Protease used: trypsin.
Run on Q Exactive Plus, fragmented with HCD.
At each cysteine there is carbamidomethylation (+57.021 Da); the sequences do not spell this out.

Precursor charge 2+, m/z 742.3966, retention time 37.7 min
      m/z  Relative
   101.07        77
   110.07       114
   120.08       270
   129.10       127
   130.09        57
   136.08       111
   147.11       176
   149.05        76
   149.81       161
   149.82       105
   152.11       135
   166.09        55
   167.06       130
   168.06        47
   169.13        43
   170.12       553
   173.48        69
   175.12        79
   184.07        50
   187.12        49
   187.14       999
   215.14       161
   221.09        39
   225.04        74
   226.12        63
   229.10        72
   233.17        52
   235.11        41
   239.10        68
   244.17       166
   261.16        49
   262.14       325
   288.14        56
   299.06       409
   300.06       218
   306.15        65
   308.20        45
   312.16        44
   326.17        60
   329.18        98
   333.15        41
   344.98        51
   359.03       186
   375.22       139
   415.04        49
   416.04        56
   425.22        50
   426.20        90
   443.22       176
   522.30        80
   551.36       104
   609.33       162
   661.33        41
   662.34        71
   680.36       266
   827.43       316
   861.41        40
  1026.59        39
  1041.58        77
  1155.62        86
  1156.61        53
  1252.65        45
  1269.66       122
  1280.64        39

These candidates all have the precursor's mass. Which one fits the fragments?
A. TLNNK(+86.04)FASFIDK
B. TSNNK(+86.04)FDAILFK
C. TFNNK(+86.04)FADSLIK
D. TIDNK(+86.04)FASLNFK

A; TLNNK(+86.04)FASFIDK.

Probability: 0.90
Annotated peaks: 120.08: imm F | 129.10: y1-H2O | 130.09: y1-NH3 | 147.11: y1 | 187.14: a2 | 215.14: b2 | 229.10: internal-NN | 233.17: internal-FI-CO | 235.11: internal-SF | 261.16: internal-FI | 262.14: y2 | 288.14: internal-FAS-H2O | 306.15: internal-FAS | 312.16: b3-NH3 | 329.18: b3 | 375.22: y3 | 425.22: b4-H2O | 426.20: b4-NH3 | 443.22: b4 | 522.30: y4 | 609.33: y5 | 662.34: y6-H2O | 680.36: y6 | 827.43: y7 | 1041.58: y8 | 1155.62: y9 | 1252.65: y10-NH3 | 1269.66: y10